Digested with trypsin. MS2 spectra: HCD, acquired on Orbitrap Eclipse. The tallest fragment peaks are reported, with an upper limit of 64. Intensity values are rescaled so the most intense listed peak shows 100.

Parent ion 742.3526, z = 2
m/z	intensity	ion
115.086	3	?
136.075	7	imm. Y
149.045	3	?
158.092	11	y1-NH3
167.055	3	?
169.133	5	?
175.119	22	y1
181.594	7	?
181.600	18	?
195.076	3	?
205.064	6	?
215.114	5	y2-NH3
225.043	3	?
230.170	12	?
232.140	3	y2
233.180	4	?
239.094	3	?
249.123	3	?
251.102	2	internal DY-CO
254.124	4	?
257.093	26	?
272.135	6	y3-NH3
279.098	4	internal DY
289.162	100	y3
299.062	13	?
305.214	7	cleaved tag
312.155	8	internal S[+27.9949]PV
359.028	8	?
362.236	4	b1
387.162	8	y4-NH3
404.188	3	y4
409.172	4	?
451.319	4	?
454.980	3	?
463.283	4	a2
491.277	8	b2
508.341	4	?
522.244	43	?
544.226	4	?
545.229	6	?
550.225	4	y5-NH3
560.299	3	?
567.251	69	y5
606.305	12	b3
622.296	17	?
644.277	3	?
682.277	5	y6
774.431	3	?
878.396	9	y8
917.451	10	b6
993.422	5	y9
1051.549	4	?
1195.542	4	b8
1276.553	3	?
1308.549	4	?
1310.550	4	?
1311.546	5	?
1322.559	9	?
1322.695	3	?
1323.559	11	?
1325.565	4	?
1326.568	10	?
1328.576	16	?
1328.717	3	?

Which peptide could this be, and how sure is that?
[+304.2071]-GES[+27.9949]PVDYDGGR, probability 0.90